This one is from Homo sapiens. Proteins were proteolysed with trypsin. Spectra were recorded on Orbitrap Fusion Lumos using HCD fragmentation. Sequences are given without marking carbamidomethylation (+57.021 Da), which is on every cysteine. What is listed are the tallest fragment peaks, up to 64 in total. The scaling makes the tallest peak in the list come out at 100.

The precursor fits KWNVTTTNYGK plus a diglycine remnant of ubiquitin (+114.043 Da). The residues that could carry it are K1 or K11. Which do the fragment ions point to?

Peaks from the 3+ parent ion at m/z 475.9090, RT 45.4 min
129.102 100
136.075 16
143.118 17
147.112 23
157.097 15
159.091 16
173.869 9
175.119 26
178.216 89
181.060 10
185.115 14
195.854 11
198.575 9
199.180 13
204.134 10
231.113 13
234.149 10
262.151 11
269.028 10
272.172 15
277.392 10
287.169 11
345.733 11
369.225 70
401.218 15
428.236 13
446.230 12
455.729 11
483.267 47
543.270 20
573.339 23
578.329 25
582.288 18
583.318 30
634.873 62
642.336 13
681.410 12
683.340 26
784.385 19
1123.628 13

K1 is the site: K[GG]WNVTTTNYGK. Looking at y1 at 147.112, b3 at 543.270 and y6 at 683.340, the match is with K1, not with K11.

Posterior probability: 0.99
Labelled peaks:
129.102	y1-H2O
683.340	y6
147.112	y1
543.270	b3
784.385	y7
582.288	y5
159.091	imm. W
136.075	imm. Y
642.336	b4
204.134	y2